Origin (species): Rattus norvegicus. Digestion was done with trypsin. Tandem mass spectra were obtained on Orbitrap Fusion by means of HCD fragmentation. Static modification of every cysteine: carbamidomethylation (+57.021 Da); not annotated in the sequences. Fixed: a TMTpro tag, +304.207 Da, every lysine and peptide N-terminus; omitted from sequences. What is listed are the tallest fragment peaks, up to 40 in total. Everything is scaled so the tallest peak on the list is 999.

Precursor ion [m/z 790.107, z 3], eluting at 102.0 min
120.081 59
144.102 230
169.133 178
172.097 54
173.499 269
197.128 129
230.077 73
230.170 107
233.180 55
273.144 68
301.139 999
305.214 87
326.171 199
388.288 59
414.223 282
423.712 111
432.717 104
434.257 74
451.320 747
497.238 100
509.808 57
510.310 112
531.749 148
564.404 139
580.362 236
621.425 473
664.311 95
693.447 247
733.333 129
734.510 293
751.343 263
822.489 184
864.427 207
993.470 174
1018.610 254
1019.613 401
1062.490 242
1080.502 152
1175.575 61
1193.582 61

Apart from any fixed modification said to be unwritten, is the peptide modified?
None.

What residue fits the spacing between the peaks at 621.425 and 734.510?
gap=113.085; residue=leucine or isoleucine (L/I); residue mass=113.084

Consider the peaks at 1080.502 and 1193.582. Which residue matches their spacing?
The spacing of 113.080 matches leucine or isoleucine (L/I), whose residue mass is 113.084.

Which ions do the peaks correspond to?
451.320 = y1 +K, 564.404 = y2 +L, 621.425 = y3 +G, 734.510 = y4 +I, 434.257 = b1 +E, 664.311 = b3 +DD, 751.343 = b4 +S, 864.427 = b5 +L, 993.470 = b6 +E, 1080.502 = b7 +S, 1193.582 = b8 +L, 733.333 = b4-H2O, 1062.490 = b7-H2O, 1175.575 = b8-H2O, 305.214 = whole tag

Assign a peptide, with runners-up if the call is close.
EDDSLESLLDNVIGLK
Chance of being right: 0.99